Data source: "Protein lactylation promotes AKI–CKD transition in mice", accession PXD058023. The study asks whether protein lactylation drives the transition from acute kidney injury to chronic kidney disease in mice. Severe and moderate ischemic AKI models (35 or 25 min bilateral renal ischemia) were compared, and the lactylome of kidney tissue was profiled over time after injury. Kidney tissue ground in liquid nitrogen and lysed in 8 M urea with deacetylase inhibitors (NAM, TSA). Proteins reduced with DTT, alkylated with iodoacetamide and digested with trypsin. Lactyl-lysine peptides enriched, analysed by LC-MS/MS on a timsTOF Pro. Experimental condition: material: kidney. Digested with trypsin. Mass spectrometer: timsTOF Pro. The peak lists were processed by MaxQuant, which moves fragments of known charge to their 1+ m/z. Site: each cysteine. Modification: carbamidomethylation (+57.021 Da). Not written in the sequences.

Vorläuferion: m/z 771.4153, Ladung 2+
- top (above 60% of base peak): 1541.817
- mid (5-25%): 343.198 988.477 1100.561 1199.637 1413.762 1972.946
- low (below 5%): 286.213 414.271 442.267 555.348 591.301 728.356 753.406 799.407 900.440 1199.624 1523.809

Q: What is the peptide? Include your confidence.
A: GAK[hydroxyisobutyryl]VISTAHSLEDK 0.90

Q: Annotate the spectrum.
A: precursor at 1541.817, y10 at 1100.561, b3 at 343.198, y12 at 1413.762, b4 at 442.267, y8 at 900.440, y5 at 591.301, a4 at 414.271, b5 at 555.348, y11 at 1199.624, y6 at 728.356, y7 at 799.407

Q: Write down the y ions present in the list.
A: y5, y6, y7, y8, y10, y11 and y12.

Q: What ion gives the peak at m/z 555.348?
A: What appears at m/z 555.348 is b5, namely the first 5 residues (GAKVI), charge 1+.